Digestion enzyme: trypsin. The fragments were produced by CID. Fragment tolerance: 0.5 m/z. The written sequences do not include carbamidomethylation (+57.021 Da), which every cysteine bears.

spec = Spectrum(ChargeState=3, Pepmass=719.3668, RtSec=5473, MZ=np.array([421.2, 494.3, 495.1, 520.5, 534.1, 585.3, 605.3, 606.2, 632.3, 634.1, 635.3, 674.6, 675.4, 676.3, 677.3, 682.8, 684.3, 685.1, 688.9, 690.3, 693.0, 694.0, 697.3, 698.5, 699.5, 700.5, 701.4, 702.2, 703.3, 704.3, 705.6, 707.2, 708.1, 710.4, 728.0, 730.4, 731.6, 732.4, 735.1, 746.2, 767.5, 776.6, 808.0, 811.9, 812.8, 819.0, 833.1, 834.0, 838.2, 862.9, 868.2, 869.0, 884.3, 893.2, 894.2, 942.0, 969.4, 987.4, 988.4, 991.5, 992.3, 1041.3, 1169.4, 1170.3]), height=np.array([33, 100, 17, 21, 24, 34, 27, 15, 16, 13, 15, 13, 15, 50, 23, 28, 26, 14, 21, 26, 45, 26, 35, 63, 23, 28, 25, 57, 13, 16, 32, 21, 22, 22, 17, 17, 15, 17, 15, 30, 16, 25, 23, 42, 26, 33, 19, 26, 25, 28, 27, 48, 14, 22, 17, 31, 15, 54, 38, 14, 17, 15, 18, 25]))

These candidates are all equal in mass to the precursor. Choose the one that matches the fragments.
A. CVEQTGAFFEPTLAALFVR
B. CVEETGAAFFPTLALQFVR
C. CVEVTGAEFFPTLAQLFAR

Answer: A (CVEQTGAFFEPTLAALFVR).

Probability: 0.99
Fragment annotation: 421.2 -> y3+ | 494.3 -> y9++ | 534.1 -> y4+ | 585.3 -> b10++ | 605.3 -> y5+ | 632.3 -> y11++ | 676.3 -> y6+ | 677.3 -> y6+ M+1 | 684.3 -> b12++ | 705.6 -> y12++ | 746.2 -> b7+ | 767.5 -> b14-H2O++ | 811.9 -> b15++ | 868.2 -> b16++ | 884.3 -> y16++ | 893.2 -> b8+ | 942.0 -> b17++ | 987.4 -> y9+ | 988.4 -> y9+ M+1 | 991.5 -> b18++ | 1169.4 -> b10+